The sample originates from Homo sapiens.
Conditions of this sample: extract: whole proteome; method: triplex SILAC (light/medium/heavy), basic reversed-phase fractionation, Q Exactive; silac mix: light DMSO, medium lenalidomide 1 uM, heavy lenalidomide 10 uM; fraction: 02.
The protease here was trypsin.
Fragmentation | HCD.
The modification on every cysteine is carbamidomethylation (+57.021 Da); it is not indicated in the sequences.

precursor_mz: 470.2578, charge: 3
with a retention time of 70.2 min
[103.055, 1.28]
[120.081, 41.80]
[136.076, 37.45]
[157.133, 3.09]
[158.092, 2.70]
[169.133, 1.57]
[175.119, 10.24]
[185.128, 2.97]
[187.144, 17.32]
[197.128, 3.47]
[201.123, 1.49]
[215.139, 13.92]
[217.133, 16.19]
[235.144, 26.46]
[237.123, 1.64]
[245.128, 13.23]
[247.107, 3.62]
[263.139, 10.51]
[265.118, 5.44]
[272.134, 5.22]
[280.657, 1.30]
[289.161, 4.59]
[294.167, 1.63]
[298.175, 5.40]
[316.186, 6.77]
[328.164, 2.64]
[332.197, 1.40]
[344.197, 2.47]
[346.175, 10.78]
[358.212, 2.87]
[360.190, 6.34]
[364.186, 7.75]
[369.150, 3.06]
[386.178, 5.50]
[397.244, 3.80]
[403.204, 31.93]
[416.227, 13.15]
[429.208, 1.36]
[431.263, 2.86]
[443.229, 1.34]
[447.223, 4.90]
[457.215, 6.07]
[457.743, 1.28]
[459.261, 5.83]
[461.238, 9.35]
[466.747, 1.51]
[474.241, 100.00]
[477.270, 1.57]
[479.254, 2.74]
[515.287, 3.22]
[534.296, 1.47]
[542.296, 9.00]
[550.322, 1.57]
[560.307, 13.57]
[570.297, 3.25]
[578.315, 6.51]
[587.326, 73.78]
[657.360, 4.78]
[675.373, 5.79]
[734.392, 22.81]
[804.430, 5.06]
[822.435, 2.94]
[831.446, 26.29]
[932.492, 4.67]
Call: VYTLTPFLANNR 0.99
Theoretical neutral mass: 1407.7510 Da
Cleavages seen: 10 of 11
Protein: Beta-arrestin-1 (ARRB1, P49407)
Location: 271-282
Taxon: Homo sapiens
Precursor neutral mass: 1407.752 Da
Order taken from the database: V1-Y2
Fragment annotation: {"imm. F": 120.08, "imm. Y": 136.08, "int(LA-CO)": 157.13, "y1-NH3": 158.09, "y1": 175.12, "int(LA)": 185.13, "int(TL-CO)": 187.14, "int(TL-H2O)": 197.13, "int(TL)": 215.14, "a2": 235.14, "int(YT-CO)": 237.12, "b2-H2O": 245.13, "int(YT-H2O)": 247.11, "b2": 263.14, "int(YT)": 265.12, "y2-NH3": 272.13, "y2": 289.16, "y5^2+": 294.17, "int(TLT-H2O)": 298.18, "int(TLT)": 316.19, "int(FLA)": 332.20, "b3-H2O": 346.18, "int(PFL)": 358.21, "b3": 364.19, "y3-NH3": 386.18, "y3": 403.20, "y7^2+": 416.23, "y4-NH3": 457.22, "y8-H2O^2+": 457.74, "b4-H2O": 459.26, "y8^2+": 466.75, "y4": 474.24, "b4": 477.27, "a5": 550.32, "b5-H2O": 560.31, "y5-NH3": 570.30, "b5": 578.32, "y5": 587.33, "b6-H2O": 657.36, "b6": 675.37, "y6": 734.39, "b7-H2O": 804.43, "b7": 822.44, "y7": 831.45, "y8": 932.49}